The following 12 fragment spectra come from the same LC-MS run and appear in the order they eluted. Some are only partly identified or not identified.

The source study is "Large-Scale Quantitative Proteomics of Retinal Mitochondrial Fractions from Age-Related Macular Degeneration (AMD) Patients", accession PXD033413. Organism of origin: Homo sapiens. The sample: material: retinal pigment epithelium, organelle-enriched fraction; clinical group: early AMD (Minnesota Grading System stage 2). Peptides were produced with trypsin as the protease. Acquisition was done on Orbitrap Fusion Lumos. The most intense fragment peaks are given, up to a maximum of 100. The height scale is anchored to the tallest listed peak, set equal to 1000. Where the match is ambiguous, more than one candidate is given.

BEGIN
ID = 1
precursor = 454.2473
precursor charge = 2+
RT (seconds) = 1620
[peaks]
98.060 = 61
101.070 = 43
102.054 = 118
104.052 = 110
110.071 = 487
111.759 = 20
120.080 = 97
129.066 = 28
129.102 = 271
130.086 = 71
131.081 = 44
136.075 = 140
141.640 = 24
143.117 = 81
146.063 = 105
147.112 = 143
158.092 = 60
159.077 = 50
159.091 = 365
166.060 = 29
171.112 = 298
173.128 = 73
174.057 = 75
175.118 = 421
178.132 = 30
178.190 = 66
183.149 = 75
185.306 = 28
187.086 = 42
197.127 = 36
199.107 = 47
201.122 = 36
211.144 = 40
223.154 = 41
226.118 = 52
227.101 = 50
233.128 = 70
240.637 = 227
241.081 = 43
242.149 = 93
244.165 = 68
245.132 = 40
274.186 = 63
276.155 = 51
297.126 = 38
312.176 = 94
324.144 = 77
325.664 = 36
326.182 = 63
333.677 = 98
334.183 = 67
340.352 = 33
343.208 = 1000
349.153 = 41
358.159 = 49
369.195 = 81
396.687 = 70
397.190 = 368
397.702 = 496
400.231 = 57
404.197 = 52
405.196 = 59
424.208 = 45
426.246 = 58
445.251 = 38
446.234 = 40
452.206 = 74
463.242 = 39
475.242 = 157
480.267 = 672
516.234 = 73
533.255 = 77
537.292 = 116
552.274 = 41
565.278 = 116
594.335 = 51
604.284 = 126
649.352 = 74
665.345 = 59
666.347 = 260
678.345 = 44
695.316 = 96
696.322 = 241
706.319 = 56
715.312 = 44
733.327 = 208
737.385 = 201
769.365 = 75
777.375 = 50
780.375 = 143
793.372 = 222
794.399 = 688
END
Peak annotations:
175.118,y1
343.208,y3
480.267,y4
240.637,y4²⁺
666.347,y5
333.677,y5²⁺
737.385,y6
369.195,y6²⁺
794.399,y7
397.702,y7²⁺
171.112,b2
242.149,b3
158.092,y1-NH3
326.182,y3-NH3
463.242,y4-NH3
777.375,y7-NH3
143.117,a2
101.070,internal GA-CO
129.066,internal GA
324.144,internal WH
452.206,internal GAWH
110.071,H immonium
159.091,W immonium
Candidates, best first:
1. IGAWHPAR (0.99)

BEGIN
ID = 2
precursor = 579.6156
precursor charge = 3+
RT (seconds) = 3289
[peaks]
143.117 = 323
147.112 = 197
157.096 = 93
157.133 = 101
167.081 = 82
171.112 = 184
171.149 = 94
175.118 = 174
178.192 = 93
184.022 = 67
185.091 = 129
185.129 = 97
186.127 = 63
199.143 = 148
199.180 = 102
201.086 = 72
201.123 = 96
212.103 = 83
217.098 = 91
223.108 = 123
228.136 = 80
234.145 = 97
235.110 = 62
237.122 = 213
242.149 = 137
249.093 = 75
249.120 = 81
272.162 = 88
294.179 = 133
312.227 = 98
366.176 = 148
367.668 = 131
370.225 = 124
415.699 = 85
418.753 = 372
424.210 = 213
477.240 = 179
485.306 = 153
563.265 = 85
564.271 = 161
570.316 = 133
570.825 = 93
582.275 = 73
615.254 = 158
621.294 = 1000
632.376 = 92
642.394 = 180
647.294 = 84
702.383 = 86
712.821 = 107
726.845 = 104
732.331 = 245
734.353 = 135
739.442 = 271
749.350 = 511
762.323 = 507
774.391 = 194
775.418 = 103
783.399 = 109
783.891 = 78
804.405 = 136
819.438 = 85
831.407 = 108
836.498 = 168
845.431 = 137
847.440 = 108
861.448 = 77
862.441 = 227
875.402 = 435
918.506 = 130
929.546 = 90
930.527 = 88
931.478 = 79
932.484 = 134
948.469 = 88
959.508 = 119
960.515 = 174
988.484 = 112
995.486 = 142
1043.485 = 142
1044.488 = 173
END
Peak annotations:
175.118,y1
477.240,y4
564.271,y5
621.294,y6
749.350,y7
862.441,y8
249.120,b2
615.254,b5
762.323,b6
875.402,b7
988.484,b8
732.331,y7-NH3
366.176,y7-H2O²⁺
Candidates, best first:
1. TFNHN[+0.9840]FILQGSSTNR (0.55)
2. TFN[+0.9840]HNFILQGSSTNR (0.45)
Same sequence; the site is what is uncertain.

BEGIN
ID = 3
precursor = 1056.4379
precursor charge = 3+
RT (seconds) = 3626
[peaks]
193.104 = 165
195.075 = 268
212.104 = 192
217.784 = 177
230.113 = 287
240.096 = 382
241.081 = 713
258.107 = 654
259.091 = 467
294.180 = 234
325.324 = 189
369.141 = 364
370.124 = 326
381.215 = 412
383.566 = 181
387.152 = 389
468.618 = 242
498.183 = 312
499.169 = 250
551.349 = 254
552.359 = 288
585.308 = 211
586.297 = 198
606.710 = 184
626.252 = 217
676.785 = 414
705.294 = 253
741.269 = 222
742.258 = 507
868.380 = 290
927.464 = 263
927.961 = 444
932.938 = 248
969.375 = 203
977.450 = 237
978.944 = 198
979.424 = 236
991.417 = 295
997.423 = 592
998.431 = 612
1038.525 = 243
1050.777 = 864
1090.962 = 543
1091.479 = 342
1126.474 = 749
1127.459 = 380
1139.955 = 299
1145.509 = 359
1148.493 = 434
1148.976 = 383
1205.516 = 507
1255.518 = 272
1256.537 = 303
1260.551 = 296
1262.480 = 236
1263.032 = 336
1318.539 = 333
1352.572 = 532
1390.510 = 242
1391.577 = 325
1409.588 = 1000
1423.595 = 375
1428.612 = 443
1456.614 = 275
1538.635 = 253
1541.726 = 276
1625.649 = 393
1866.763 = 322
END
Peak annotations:
294.180,y2
381.215,y3
585.308,y5
868.380,y8
997.423,y9
1126.474,y10
1255.518,y11
1352.572,y12
676.785,y12²⁺
1409.588,y13
705.294,y13²⁺
1538.635,y14
1625.649,y15
1866.763,y18
1090.962,y21²⁺
1148.493,y22²⁺
258.107,b2
387.152,b3
979.424,y9-H2O
1391.577,y13-H2O
1139.955,y22-NH3²⁺
240.096,b2-H2O
241.081,b2-NH3
369.141,b3-H2O
370.124,b3-NH3
498.183,b4-H2O
499.169,b4-NH3
626.252,b5-H2O
741.269,b6-H2O
742.258,b6-NH3
969.375,b8-H2O
230.113,a2
1050.777,parent-NH3³⁺
259.091,internal EE
998.431,y9 M+1
Candidates, best first:
1. QEEEQDLDGEKGPSSEGPEEED[-18.0106]GEGFSFK (0.75)
2. QEEEQDLDGEKGPSSEGPEEEDGE[-18.0106]GFSFK (0.15)
3. something unlisted (0.10)
Same sequence; the site is what is uncertain.

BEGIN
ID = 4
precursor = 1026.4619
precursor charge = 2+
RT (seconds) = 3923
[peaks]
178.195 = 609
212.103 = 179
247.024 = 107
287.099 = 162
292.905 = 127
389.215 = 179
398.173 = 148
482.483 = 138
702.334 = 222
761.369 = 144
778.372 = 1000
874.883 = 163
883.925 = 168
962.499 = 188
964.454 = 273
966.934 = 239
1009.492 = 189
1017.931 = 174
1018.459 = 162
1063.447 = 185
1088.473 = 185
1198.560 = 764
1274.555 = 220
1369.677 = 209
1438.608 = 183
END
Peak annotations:
389.215,y3
778.372,y6
964.454,y7
1198.560,y9
287.099,b3
1088.473,b11
1274.555,b12
212.103,internal NP
Candidates, best first:
1. N[+0.9840]GNPNGEGLPHWPEYNQK (0.75)
2. NGNPN[+0.9840]GEGLPHWPEYNQK (0.05)
3. NGN[+0.9840]PNGEGLPHWPEYNQK (0.05)
Same sequence; the site is what is uncertain.

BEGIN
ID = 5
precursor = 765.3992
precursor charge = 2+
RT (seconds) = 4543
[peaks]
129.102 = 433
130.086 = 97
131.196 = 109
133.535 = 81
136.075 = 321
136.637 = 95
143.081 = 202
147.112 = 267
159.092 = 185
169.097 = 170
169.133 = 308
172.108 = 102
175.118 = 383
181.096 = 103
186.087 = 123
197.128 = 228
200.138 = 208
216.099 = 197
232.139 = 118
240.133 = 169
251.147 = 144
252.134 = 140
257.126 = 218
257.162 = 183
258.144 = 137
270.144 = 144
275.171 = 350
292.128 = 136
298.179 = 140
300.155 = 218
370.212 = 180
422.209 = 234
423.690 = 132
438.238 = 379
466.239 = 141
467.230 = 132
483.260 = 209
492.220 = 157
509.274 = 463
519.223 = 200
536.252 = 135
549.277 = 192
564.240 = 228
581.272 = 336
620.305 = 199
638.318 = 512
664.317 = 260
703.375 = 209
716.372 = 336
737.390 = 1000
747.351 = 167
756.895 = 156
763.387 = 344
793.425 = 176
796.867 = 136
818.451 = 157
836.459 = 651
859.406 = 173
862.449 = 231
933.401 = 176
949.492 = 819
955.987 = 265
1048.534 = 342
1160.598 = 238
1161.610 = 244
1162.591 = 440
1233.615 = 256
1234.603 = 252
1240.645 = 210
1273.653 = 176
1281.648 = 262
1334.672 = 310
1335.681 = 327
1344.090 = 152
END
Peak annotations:
147.112,y1
275.171,y2
438.238,y3
509.274,y4
638.318,y5
737.390,y6
836.459,y7
1160.598,y10
143.081,b2
257.126,b3
370.212,b4
467.230,b5
581.272,b6
793.425,b8
129.102,y1-H2O
130.086,y1-NH3
257.162,y2-H2O
258.144,y2-NH3
620.305,y5-H2O
818.451,y7-H2O
564.240,b6-NH3
756.895,parent-NH3²⁺
300.155,internal VEA
136.075,Y immonium
1161.610,y10 M+1
Candidates, best first:
1. AANLN[-17.0265]NLVVEAYQK (0.45)
2. AANLNN[-17.0265]LVVEAYQK (0.30)
3. something unlisted (0.25)
Same sequence; the site is what is uncertain.

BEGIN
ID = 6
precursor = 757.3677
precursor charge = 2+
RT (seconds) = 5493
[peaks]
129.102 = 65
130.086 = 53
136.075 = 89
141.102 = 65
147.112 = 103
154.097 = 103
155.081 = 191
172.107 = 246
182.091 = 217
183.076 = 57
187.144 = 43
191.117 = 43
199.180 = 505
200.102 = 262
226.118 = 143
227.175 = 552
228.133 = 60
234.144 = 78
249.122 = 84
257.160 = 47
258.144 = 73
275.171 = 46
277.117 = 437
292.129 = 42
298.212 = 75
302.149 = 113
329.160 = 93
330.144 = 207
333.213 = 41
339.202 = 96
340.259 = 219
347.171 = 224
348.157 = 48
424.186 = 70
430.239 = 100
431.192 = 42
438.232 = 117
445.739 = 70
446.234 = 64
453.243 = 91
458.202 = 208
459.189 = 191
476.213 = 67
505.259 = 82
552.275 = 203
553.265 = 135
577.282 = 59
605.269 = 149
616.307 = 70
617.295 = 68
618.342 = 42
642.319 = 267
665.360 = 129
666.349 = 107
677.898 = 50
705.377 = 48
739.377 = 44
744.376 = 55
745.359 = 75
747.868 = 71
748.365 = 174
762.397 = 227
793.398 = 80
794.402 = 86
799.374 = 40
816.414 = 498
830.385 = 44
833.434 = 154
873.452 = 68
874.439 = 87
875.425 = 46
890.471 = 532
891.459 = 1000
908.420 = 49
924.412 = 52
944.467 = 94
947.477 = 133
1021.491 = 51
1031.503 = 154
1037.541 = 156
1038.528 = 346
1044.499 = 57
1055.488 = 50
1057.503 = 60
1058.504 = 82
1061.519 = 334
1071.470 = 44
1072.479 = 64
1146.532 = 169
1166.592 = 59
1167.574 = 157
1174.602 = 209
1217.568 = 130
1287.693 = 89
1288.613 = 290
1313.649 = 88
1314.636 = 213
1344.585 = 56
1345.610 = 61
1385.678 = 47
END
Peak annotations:
147.112,y1
275.171,y2
438.232,y3
553.265,y4
666.349,y5
794.402,y6
891.459,y7
446.234,y7²⁺
1038.528,y8
1167.574,y9
1314.636,y10
1385.678,y11
200.102,b2
347.171,b3
476.213,b4
129.102,y1-H2O
130.086,y1-NH3
257.160,y2-H2O
258.144,y2-NH3
874.439,y7-NH3
1021.491,y8-NH3
182.091,b2-H2O
183.076,b2-NH3
329.160,b3-H2O
330.144,b3-NH3
458.202,b4-H2O
459.189,b4-NH3
605.269,b5-H2O
830.385,b7-H2O
944.467,b8-NH3
1058.504,b9-H2O
172.107,a2
748.365,parent-H2O²⁺
339.202,internal PQI
348.157,internal AFE
424.186,internal FEF
617.295,internal PQIN[+0.9840]Y
136.075,Y immonium
Candidates, best first:
1. QAFEFPQIN[+0.9840]YQK (0.60)
2. QAFEFPQ[+0.9840]INYQK (0.35)
Same sequence; the site is what is uncertain.

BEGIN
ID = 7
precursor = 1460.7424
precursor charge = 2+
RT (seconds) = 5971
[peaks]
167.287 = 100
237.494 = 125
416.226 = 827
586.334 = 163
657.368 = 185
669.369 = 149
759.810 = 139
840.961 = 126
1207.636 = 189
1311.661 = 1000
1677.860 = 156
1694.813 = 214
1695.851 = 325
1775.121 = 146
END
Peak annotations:
416.226,y4
586.334,y6
657.368,y7
1311.661,y14
1207.636,b14-H2O
Candidates, best first:
1. VEGGSPTLGLLGGSPSAQPGTGNVEAGIPSGR with an M+1 precursor (0.60)
2. something unlisted (0.40)

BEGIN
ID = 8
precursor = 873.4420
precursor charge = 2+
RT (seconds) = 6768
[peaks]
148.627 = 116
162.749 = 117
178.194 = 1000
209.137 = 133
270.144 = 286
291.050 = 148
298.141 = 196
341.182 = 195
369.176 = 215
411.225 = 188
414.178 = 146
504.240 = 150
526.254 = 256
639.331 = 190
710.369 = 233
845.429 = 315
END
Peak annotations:
526.254,b5
639.331,b6
710.369,b7
845.429,y8-NH3
Candidates, best first:
1. PIEDAIASSDVLETASK (0.60)
2. something unlisted (0.40)

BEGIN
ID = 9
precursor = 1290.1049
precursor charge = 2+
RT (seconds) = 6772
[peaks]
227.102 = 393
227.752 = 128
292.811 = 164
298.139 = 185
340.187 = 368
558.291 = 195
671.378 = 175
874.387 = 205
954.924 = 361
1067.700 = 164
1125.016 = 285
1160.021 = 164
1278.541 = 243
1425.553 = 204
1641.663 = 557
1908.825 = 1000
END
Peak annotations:
874.387,y8
1278.541,y12
1641.663,y15
1908.825,y18
954.924,y18²⁺
1160.021,y22²⁺
558.291,b5
671.378,b6
227.102,internal PE
298.139,internal APE
340.187,internal PEL
Candidates, best first:
1. FLAPELPAVSEFSTSETMGHSADR (0.90)

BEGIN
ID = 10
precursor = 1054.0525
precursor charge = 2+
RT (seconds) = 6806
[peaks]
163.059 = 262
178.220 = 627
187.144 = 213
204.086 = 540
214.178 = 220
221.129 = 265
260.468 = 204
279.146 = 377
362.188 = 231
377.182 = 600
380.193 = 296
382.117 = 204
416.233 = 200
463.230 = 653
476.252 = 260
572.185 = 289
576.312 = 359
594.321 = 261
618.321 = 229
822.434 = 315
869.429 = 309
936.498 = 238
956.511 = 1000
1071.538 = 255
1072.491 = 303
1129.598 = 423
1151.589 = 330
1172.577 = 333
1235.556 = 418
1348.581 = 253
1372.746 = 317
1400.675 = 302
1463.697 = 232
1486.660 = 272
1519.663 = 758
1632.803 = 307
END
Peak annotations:
956.511,y9
1071.538,y10
1172.577,y11
1400.675,y13
279.146,b2
380.193,b3
594.321,b5
822.434,b7
1151.589,b10
362.188,b3-H2O
463.230,b4-H2O
Candidates, best first:
1. [+27.9949]-LHTTLLDITDPQSVQQAAK (0.40)
2. something unlisted (0.60)

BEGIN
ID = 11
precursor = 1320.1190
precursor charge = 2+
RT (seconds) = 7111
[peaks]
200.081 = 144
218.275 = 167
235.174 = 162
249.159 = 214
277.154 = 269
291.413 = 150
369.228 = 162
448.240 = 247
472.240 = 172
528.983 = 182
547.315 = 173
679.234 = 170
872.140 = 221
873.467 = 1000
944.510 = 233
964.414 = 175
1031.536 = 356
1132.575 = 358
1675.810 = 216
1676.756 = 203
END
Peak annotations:
448.240,y4
547.315,y5
873.467,y9
944.510,y10
1031.536,y11
1132.575,y12
1675.810,y16
277.154,b2
964.414,b9
249.159,a2
Candidates, best first:
1. YILN[+0.9840]GGSEEWEDLTSAPSAAVTAEK (0.90)

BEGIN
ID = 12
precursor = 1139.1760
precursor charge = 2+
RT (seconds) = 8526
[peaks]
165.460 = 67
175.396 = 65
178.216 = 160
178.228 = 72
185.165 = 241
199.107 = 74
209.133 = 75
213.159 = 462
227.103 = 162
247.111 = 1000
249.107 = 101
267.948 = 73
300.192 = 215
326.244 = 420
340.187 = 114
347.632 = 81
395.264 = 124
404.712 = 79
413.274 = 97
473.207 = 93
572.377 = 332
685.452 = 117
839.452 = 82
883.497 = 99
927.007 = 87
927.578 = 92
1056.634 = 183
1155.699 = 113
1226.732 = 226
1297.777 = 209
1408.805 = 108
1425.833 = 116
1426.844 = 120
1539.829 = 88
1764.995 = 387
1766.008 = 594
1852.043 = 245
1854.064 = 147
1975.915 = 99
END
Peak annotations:
572.377,y5
685.452,y6
927.578,y8
1056.634,y9
1155.699,y10
1226.732,y11
1297.777,y12
1425.833,y13
1764.995,y16
1852.043,y17
213.159,b2
326.244,b3
1408.805,y13-NH3
185.165,a2
199.107,internal PE-CO
227.103,internal PE
300.192,internal LVS
340.187,internal PEL
413.274,internal LLVS
1426.844,y13 M+1
1766.008,y16 M+1
Candidates, best first:
1. VLLVSPELQAAVEEILPSLKK with an M+1 precursor (0.99)